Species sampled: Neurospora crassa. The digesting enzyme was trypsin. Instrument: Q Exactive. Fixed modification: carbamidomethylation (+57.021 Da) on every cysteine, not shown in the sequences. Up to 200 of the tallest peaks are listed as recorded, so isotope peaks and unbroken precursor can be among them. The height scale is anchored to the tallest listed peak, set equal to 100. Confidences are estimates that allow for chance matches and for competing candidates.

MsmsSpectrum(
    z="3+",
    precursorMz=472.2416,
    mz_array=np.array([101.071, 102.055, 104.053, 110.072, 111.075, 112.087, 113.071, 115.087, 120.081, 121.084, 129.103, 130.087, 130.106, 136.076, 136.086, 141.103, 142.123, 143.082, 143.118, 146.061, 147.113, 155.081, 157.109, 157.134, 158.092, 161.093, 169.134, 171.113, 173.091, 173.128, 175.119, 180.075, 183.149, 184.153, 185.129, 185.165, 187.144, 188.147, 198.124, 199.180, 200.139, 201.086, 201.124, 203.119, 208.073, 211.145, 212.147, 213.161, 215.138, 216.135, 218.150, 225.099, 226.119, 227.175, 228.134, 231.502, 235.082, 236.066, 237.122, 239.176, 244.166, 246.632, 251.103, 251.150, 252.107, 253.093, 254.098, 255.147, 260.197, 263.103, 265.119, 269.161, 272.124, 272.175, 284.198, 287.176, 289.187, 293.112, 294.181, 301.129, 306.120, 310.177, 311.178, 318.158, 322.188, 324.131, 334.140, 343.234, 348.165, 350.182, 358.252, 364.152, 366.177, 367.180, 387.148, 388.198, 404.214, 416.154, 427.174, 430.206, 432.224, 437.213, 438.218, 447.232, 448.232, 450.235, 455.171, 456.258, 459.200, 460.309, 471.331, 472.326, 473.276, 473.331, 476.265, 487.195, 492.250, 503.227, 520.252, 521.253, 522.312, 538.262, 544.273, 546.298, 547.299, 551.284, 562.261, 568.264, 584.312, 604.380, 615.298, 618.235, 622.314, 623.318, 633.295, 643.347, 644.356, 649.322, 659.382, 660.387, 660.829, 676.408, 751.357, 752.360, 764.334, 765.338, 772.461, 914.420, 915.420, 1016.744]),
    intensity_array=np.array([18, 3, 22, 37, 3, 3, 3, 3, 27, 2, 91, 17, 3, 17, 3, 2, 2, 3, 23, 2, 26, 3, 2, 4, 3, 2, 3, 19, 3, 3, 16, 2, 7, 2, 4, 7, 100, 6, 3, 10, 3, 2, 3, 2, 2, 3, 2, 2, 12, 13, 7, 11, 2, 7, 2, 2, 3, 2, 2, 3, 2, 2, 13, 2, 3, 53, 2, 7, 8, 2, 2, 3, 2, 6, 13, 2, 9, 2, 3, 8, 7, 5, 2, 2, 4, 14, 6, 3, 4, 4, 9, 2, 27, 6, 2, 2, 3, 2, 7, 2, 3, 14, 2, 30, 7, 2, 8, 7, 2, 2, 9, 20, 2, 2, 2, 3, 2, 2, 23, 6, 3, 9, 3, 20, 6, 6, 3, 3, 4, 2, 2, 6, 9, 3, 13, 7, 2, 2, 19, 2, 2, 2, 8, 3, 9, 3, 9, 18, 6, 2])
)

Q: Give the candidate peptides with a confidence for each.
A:
  TLASKYEAFDAAK - fairly confident, 90%

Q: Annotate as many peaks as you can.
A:
102.055 immonium E
120.081 immonium F
121.084 immonium F isotope
129.103 y1-H2O
130.087 y1-NH3
130.106 y1-H2O isotope
136.076 immonium Y
147.113 y1
187.144 a2
188.147 a2 isotope
200.139 y2-H2O
201.124 y2-NH3
215.138 b2
218.150 y2
289.187 y3
334.140 internal-AFD
364.152 internal-YEA
388.198 b7-H2O++
404.214 y4
450.235 internal-ASKY
551.284 y5
622.314 y6
623.318 y6 isotope
751.357 y7
752.360 y7 isotope
914.420 y8
915.420 y8 isotope

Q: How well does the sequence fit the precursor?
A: That is an error of -7.8 ppm, since the calculated m/z is 472.2453.